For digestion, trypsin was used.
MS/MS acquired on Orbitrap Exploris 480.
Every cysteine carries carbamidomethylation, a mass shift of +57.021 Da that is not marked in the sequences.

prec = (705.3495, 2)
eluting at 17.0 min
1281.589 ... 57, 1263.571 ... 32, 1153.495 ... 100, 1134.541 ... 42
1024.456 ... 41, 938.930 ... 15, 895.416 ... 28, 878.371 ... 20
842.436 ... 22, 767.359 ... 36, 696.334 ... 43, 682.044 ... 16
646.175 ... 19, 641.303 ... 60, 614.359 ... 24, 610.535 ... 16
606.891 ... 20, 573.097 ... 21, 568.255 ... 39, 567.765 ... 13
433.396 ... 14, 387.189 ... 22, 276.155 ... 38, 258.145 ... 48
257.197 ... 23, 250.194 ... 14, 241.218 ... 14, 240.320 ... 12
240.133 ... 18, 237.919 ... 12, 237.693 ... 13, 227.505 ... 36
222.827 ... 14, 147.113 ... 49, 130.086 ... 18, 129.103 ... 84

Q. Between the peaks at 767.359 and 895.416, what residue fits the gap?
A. A residue mass of 128.059, that of glutamine (Q), matches the observed gap of 128.057.

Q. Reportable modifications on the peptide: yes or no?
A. No modifications to list.

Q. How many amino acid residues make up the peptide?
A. Residues: 11.

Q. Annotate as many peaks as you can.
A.
mz,ion
147.113,y1
276.155,y2
568.255,y4
767.359,y6
895.416,y7
1024.456,y8
1153.495,y9
1281.589,y10
641.303,y10++
257.197,b2
842.436,b7
1134.541,b9
567.765,b9++
1263.571,b10
129.103,y1-H2O
130.086,y1-NH3
258.145,y2-H2O
387.189,y3-H2O
696.334,precursor-H2O++

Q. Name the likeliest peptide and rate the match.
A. KKEEQAQYEEK
Chance of being right: 0.99

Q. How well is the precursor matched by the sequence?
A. The calculated m/z is 705.3490, so the error is +0.7 ppm.